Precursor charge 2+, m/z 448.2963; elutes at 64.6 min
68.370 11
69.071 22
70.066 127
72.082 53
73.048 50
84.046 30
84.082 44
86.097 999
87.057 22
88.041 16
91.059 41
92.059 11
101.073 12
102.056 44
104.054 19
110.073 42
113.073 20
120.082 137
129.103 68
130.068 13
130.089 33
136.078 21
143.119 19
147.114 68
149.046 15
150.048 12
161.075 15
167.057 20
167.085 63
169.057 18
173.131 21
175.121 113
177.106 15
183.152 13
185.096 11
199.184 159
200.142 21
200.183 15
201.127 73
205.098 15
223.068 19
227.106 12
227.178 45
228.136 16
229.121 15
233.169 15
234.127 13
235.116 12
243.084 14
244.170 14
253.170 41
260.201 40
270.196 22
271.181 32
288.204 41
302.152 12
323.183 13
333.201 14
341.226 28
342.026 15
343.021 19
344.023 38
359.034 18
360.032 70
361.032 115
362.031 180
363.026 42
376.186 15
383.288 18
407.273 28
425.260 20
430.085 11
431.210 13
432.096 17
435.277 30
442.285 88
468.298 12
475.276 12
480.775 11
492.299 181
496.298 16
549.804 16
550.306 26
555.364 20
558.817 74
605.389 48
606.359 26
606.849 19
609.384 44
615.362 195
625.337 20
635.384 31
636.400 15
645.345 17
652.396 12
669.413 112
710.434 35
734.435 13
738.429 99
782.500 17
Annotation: Imm-P (70.066), Imm-L/I (86.097), Imm-N (87.057), y1 (175.121), a2 (199.184), b2 (227.178), y2-H2O (270.196), y2-NH3 (271.181), y2 (288.204), b3 (341.226), y4-NH3 (425.260), y4 (442.285), y5 (555.364), y6 (669.413), y7 (782.500)
Candidates:
1. LLNLPGIR, probability 85%
Mods: none; Calculated monoisotopic mass: 894.5651 Da; Mass error: +14.5 ppm; Matched intensity: 39%; Backbone bonds with an ion: 6 of 7; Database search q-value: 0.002; Protein: Vesicle transport protein GOT1B (GOLT1B, Q9Y3E0); Species: Homo sapiens; Neutral mass: 894.578 Da; Order not shown by the fragments: P5-G6

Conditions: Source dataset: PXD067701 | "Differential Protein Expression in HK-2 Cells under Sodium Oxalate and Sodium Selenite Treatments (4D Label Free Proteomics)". The analysed material came from Homo sapiens. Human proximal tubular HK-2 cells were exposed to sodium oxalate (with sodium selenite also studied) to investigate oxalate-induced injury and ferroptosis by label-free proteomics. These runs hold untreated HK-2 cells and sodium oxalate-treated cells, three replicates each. Conditions of this sample: strain: HK-2; material: cells. Protease for the digest: trypsin. Note that the data were acquired on Q Exactive with HCD fragmentation.